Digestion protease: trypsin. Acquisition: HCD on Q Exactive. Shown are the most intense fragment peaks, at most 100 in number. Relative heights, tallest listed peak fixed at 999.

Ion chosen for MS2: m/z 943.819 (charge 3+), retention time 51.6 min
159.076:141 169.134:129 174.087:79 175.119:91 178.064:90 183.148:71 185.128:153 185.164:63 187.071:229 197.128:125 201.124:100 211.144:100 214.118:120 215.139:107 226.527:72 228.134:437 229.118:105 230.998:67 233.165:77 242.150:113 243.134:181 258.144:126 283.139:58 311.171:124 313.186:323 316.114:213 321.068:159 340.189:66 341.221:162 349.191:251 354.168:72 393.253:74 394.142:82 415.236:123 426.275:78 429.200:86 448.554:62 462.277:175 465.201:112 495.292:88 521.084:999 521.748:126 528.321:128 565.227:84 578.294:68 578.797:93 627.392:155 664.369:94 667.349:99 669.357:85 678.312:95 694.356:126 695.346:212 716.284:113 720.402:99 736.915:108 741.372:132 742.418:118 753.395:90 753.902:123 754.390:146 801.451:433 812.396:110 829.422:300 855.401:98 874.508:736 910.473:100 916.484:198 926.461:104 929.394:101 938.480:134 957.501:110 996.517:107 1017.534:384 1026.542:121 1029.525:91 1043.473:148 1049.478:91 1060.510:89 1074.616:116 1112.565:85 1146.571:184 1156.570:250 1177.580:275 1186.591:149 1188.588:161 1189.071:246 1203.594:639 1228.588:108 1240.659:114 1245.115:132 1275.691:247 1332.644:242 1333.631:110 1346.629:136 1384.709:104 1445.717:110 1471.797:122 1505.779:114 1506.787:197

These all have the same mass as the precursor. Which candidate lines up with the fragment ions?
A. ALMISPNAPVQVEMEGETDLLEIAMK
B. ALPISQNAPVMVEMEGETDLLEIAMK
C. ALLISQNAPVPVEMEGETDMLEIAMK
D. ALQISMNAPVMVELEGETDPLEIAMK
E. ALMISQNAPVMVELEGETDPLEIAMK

Select D (ALQISMNAPVMVELEGETDPLEIAMK). Looking at matched b and y ions, we get 3 for A, 3 for B, 3 for C, 16 for D and 14 for E.

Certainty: 0.90
Annotation: 349.191 y3 | 462.277 y4 | 801.451 y7 | 916.484 y8 | 1017.534 y9 | 1146.571 y10 | 1203.594 y11 | 1332.644 y12 | 1445.717 y13 | 185.128 b2 | 313.186 b3 | 426.275 b4 | 829.422 b8 | 926.461 b9 | 1156.570 b11 | 1384.709 b13 | 495.292 b5-H2O | 741.372 b7-NH3 | 812.396 b8-NH3 | 283.139 internal-NAP | 316.114 internal-EGE | 340.189 internal-PLE | 429.200 internal-ELEG